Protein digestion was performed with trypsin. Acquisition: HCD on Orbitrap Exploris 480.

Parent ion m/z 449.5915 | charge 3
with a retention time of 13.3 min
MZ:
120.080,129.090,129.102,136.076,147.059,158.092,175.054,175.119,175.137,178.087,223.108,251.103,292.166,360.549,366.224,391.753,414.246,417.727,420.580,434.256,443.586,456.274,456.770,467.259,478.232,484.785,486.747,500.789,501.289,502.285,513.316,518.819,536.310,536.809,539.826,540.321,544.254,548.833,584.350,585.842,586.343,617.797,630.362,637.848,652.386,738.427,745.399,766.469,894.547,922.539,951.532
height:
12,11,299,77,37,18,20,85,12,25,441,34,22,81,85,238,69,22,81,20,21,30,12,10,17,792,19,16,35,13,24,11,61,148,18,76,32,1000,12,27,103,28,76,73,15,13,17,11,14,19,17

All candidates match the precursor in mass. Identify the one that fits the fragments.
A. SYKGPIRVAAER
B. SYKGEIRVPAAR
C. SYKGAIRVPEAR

B
Matches (b and y ions) = 6 for A, 11 for B and 6 for C.

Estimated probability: 0.99
Peaks accounted for: 548.833 [y10++], 484.785 [y9++], 223.108 [a2], 391.753 [y7++], 366.224 [y10+++], 175.119 [y1], 420.580 [y11+++], 136.076 [immonium Y], 630.362 [y11++], 540.321 [y10-NH3++], 414.246 [y4], 251.103 [b2], 456.274 [y8++], 513.316 [y5], 292.166 [internal YK], 417.727 [b7++], 443.586 [precursor-H2O+++], 158.092 [y1-NH3], 539.826 [y10-H2O++], 951.532 [y9-NH3], 478.232 [internal YKGE], 652.386 [y6-NH3], 467.259 [b8++]